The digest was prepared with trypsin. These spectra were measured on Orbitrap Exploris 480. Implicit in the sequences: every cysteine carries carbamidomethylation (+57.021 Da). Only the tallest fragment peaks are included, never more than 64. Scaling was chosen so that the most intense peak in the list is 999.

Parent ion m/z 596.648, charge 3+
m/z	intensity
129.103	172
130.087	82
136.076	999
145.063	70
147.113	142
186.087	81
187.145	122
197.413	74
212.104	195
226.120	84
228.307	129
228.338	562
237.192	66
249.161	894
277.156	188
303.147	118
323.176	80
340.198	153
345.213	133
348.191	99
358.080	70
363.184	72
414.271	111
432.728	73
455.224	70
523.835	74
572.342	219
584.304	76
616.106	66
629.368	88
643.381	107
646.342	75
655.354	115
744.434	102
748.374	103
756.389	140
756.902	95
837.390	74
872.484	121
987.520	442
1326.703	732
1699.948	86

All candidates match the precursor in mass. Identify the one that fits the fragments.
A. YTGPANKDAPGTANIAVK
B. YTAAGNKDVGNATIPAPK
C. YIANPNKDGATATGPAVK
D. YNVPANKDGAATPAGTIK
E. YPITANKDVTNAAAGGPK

Option C: YIANPNKDGATATGPAVK. Count of matched b and y ions: 1 for A, 1 for B, 11 for C, 1 for D and 1 for E.

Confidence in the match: confident
Ion assignments:
  147.113 y(1)
  414.271 y(4)
  572.342 y(6)
  643.381 y(7)
  744.434 y(8)
  872.484 y(10)
  987.520 y(11)
  1326.703 y(14)
  756.389 y(16)(2+)
  277.156 b(2)
  348.191 b(3)
  129.103 y(1)-H2O
  130.087 y(1)-NH3
  249.161 a(2)
  186.087 int. AN
  212.104 int. NP
  226.120 int. GPA
  340.198 int. PNK
  455.224 int. PNKD
  136.076 immonium Y